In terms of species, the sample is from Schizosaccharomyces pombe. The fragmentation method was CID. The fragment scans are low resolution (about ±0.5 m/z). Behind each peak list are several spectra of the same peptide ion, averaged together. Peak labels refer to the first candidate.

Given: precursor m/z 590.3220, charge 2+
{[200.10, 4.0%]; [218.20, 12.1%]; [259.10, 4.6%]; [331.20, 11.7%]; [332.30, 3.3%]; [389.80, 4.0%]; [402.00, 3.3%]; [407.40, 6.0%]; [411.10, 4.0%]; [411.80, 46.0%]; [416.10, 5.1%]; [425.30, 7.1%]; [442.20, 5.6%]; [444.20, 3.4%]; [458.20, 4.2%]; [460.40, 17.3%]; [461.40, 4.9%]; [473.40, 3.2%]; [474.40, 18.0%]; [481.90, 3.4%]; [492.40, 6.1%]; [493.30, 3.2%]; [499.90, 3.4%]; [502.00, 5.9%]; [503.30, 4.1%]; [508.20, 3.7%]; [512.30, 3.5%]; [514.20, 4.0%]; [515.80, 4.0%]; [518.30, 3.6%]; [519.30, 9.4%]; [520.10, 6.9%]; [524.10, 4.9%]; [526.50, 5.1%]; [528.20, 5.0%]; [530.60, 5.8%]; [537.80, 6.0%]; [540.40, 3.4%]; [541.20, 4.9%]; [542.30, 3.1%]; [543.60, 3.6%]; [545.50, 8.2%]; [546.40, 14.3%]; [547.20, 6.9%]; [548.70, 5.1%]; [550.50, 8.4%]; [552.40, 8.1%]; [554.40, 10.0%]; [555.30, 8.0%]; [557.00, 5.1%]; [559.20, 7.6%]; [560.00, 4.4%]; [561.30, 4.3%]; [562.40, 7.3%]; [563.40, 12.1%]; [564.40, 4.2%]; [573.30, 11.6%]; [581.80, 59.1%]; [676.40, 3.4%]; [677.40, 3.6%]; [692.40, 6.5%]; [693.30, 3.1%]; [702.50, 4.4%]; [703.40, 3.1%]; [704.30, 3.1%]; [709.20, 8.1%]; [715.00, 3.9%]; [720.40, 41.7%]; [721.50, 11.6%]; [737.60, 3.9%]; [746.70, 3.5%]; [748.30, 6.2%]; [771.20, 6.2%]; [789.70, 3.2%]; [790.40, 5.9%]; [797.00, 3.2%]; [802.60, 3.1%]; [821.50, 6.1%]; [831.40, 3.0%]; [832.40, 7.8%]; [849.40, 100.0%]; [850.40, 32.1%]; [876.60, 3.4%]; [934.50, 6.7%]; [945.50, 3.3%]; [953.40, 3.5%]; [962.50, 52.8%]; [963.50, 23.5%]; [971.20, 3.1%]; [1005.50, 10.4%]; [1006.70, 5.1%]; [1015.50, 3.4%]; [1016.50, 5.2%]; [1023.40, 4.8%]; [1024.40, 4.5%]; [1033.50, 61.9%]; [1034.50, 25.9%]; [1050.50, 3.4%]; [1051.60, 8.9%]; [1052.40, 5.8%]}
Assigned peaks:
  200.10 y2-H2O
  218.20 y2
  331.20 y3
  460.40 y4
  461.40 y4+i
  474.40 b4-H2O
  573.30 b5-H2O
  581.80 parent-H2O²⁺
  720.40 b6
  721.50 b6+i
  831.40 b7-H2O
  832.40 b7-NH3
  849.40 b7
  850.40 b7+i
  945.50 b8-NH3
  962.50 b8
  963.50 b8+i
  1005.50 y9-H2O or a9
  1015.50 b9-H2O
  1016.50 b9-NH3
  1033.50 b9
  1034.50 b9+i
Match: RFSTVEEIAK (99%)
Mods: none | Elemental formula: C52H86N14O17 | Monoisotopic mass: 1178.6295 Da | Explained intensity: 54% | Protein match: NADP-dependent 3-hydroxy acid dehydrogenase (SPAC521.03, Q9P7B4) | Species: Schizosaccharomyces pombe